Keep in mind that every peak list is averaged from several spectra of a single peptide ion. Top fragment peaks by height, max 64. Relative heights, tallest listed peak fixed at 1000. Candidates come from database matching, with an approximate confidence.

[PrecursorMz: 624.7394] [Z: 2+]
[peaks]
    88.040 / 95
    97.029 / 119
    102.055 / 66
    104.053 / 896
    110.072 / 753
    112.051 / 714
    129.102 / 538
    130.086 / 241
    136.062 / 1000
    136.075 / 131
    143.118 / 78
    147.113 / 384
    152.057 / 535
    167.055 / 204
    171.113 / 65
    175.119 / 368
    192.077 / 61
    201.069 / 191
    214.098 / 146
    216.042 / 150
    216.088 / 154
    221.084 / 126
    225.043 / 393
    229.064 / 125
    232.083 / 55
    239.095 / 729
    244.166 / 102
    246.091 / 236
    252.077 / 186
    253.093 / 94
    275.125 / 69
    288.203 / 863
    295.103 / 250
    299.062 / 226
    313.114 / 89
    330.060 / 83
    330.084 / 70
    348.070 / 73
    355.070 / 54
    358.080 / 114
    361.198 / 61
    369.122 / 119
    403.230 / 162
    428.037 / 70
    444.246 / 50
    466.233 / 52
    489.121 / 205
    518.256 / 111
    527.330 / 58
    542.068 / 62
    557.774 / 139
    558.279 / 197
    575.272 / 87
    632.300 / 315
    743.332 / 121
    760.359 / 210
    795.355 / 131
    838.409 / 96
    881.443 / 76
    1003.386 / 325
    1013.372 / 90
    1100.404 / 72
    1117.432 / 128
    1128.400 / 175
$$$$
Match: MNY(ph)QNDDLR
Assignment confidence: 99%
Modified residues: phosphorylation on Y3; Monoisotopic mass: 1247.4642 Da; Species: Escherichia coli; Residues the ladder does not order: none
Ion assignments: immonium D = 88.040, immonium M = 104.053, immonium Y = 136.075, y1 = 175.119, immonium Y(ph) = 216.042, b2-NH3 = 229.064, b2 = 246.091, y2 = 288.203, y3 = 403.230, b3 = 489.121, y4 = 518.256, y5 = 632.300, y6-NH3 = 743.332, y6 = 760.359, y7 = 1003.386, y8-NH3 = 1100.404, y8 = 1117.432

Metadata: Taxonomy: Escherichia coli. The technique used to fragment the peptides was HCD.